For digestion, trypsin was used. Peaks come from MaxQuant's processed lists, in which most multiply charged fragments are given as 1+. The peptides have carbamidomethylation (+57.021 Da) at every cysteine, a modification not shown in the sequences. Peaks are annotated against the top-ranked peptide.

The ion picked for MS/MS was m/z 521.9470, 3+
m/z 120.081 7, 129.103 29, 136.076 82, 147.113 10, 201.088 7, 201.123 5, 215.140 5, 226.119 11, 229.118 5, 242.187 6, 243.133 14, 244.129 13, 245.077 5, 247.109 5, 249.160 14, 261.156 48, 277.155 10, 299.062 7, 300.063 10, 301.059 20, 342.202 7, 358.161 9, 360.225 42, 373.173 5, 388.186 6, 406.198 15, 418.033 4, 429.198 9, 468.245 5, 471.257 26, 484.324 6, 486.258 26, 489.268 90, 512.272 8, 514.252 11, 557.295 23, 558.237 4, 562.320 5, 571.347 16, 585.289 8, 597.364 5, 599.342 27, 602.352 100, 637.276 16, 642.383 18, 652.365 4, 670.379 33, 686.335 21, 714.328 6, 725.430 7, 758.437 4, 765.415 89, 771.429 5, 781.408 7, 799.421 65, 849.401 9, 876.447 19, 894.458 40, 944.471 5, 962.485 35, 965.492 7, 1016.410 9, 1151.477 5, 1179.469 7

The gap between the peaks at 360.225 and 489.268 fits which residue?
The spacing comes out at 129.043. That corresponds to glutamate (E), residue mass 129.043.

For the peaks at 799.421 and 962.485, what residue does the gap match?
Gap 163.064: tyrosine (Y), residue mass 163.063.

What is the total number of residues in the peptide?
Peptide length = 13 residues.

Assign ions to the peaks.
  147.113 y1 +K
  261.156 y2 +N
  360.225 y3 +V
  489.268 y4 +E
  602.352 y5 +L
  765.415 y6 +Y
  894.458 y7 +E
  965.492 y8 +A
  242.187 b2 +IK
  486.258 b4 +ED
  599.342 b5 +L
  670.379 b6 +A
  799.421 b7 +E
  962.485 b8 +Y
  129.103 y1-H2O
  244.129 y2-NH3
  471.257 y4-H2O
  876.447 y7-H2O
  468.245 b4-H2O
  652.365 b6-H2O
  781.408 b7-H2O
  944.471 b8-H2O
  571.347 a5
  642.383 a6
  771.429 a7
  201.088 internal AE
  201.123 internal DL-CO
  215.140 internal LE-CO
  229.118 internal DL
  243.133 internal LE
  245.077 internal ED
  249.160 internal YL-CO
  277.155 internal YL
  342.202 internal LEV
  358.161 internal EDL
  373.173 internal KED
  388.186 internal EYL-H2O
  406.198 internal EYL
  429.198 internal EDLA
  136.076 imm(Y)

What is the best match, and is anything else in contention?
- IKEDLAEYLEVNK: 0.99

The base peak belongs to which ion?
The peak at m/z 602.352 is assigned to y5, which represents the last 5 residues (LEVNK), charge 1+.

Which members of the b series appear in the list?
b2, b4, b5, b6, b7 and b8.